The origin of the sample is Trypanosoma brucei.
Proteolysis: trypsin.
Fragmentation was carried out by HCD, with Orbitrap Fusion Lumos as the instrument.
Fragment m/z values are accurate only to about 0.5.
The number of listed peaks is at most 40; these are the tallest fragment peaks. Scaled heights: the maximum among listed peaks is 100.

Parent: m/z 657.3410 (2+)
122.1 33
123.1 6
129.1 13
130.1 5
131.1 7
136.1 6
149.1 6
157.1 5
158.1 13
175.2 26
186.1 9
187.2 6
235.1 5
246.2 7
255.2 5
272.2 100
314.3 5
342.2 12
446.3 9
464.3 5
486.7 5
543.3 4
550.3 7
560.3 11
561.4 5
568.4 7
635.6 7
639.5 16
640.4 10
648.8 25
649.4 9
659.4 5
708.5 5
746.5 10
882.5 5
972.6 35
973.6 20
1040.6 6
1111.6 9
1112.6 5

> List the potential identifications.
NARPEWQTGVR, 99%

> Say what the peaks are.
y1 (175.2), y5 (560.3), y6 (746.5), y8 (972.6), y8^2 (486.7), b2 (186.1), b3 (342.2), b5 (568.4), b7 (882.5), b9 (1040.6), y1-H2O (157.1), y5-NH3 (543.3), b5-H2O (550.3), a2 or y1-NH3 (158.1), y9-NH3 or a10 (1111.6), y5 13C (561.4), y8 13C (973.6)

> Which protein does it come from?
SAM domain-containing protein (Tb03.27C5.750, Q57ZJ9), residues 170 to 180.